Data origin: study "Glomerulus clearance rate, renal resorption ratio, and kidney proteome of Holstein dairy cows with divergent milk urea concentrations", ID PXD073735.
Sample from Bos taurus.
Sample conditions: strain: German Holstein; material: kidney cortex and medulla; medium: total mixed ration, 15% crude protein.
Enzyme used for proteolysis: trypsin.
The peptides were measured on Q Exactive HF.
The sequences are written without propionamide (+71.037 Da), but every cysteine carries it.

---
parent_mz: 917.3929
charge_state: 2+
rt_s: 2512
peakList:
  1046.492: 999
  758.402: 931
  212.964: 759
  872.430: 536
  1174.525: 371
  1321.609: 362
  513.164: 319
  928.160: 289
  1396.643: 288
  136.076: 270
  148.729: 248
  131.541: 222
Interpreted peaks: 758.402 -> y8; 1046.492 -> y10 +CN; 1321.609 -> y12 +FQ; 513.164 -> b4; 136.076 -> imm(Y)
Hits: {"SDYM[Oxidation]FQCNPDGSAALK": 0.90}
Precursor error: +0.2 ppm; Protein match: Glutathione synthetase (GSS, Q5EAC2); Position in protein: 126-141; Stretches of unproven order: S1-M4, F5-Q6, C7-N8, P9-K16